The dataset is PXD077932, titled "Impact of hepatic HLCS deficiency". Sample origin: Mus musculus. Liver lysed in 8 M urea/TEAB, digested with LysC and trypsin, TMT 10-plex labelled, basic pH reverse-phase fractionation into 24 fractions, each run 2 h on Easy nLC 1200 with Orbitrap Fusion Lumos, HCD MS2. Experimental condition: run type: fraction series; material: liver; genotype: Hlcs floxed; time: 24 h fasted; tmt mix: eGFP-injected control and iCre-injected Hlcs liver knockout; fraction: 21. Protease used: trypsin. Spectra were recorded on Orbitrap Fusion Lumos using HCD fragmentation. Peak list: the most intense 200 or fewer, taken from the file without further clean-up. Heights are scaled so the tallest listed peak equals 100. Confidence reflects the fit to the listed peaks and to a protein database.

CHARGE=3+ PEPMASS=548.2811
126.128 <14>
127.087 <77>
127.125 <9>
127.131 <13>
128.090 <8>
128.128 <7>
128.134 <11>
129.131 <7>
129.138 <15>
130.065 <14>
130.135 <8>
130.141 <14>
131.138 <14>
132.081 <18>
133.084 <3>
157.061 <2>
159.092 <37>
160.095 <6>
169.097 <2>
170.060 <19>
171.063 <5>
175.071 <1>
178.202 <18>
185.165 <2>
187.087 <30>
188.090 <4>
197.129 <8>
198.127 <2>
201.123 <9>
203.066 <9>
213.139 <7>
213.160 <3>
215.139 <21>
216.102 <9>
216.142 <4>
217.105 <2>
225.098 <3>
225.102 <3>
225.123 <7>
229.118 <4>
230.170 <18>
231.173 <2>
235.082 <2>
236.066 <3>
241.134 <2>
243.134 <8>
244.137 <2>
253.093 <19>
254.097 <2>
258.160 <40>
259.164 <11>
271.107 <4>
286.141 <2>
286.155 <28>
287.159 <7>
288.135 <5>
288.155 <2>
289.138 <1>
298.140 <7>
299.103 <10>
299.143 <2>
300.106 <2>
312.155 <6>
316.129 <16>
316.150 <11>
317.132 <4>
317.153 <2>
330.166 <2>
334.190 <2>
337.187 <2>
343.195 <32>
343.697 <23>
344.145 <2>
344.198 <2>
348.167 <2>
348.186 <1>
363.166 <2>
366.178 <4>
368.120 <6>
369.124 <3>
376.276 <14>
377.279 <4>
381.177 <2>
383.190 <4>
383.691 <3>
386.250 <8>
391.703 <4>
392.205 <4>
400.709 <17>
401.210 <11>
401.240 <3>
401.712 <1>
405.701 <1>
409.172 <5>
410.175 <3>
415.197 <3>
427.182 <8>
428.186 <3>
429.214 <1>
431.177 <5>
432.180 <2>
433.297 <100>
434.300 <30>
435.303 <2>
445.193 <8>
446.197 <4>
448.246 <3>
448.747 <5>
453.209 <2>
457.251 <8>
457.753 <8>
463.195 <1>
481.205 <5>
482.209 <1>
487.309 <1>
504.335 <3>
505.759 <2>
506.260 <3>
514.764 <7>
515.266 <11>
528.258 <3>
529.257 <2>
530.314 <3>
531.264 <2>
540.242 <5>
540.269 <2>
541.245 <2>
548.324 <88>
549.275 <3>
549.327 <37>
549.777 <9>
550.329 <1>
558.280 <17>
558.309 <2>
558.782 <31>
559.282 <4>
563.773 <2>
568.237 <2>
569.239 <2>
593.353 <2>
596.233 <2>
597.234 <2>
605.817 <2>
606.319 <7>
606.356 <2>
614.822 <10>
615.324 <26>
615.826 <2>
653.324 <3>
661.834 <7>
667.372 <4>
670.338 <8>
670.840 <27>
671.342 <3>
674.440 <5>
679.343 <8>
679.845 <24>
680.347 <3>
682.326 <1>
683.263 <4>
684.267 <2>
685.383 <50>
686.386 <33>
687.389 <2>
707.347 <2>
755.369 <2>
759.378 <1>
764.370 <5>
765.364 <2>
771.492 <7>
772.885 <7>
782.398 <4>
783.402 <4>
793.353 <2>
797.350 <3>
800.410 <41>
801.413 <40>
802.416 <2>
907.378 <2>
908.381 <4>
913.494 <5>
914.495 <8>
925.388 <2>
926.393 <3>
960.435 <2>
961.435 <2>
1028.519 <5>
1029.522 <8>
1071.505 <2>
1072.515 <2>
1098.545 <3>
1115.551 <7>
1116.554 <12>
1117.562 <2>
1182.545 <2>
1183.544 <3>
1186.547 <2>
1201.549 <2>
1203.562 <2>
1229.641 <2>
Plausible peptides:
  VWELSDIDHDGK(+229.16) - near certain
Chemical formula: C70[13C]4H112N17[15N]O24
Monoisotopic mass: 1641.8201 Da
Protein: Epidermal growth factor receptor substrate 15 (Eps15, P42567)
Neutral mass: 1641.821 Da
Order taken from the database: V1-W2, H9-D10
Identified fragments:
126.128 reporter
127.125 reporter
127.131 reporter
128.128 reporter
128.134 reporter
129.131 reporter
129.138 reporter
130.135 reporter
130.141 reporter
131.138 reporter
159.092 imm(W)
160.095 imm(W) iso1
175.071 int. SD-CO
201.123 int. LS
203.066 int. SD
215.139 int. EL-CO
216.142 int. EL-CO iso1
225.098 int. DH-CO
225.123 int. EL-H2O
229.118 int. DI
230.170 intact tag
231.173 intact tag iso1
243.134 int. EL
244.137 int. EL iso1
253.093 int. DH
254.097 int. DH iso1
258.160 a2
259.164 a2 iso1
286.155 b2
287.159 b2 iso1
288.135 int. WE-CO
289.138 int. WE-CO iso1
298.140 int. LSD-H2O
299.143 int. LSD-H2O iso1
312.155 int. ELS-H2O
316.129 int. WE
316.150 int. LSD
317.132 int. WE iso1
317.153 int. LSD iso1
330.166 int. ELS
334.190 y4-H2O 2+
343.195 y4 2+
343.697 y4 2+ iso1
344.145 int. DID
344.198 y4 2+ iso2
366.178 int. IDH
368.120 int. DHD
369.124 int. DHD iso1
376.276 y1
377.279 y1 iso1
391.703 y5-H2O 2+
392.205 y5-H2O 2+ iso1
400.709 y5 2+
401.210 y5 2+ iso1
401.712 y5 2+ iso2
415.197 b3
429.214 int. WEL
431.177 int. SDID
432.180 int. SDID iso1
433.297 y2
434.300 y2 iso1
435.303 y2 iso2
445.193 int. ELSD
446.197 int. ELSD iso1
448.246 y6-H2O 2+
457.251 y6 2+
457.753 y6 2+ iso1
481.205 int. DIDH
482.209 int. DIDH iso1
505.759 y7-H2O 2+
506.260 y7-H2O 2+ iso1
514.764 y7 2+
530.314 y3-H2O
558.280 y8 2+
605.817 y9-H2O 2+
614.822 y9 2+
667.372 y4-H2O
670.338 y10-H2O 2+
679.343 y10 2+
685.383 y4
686.386 y4 iso1
687.389 y4 iso2
782.398 y5-H2O
783.402 y5-H2O iso1
800.410 y5
801.413 y5 iso1
802.416 y5 iso2
913.494 y6
1028.519 y7
1115.551 y8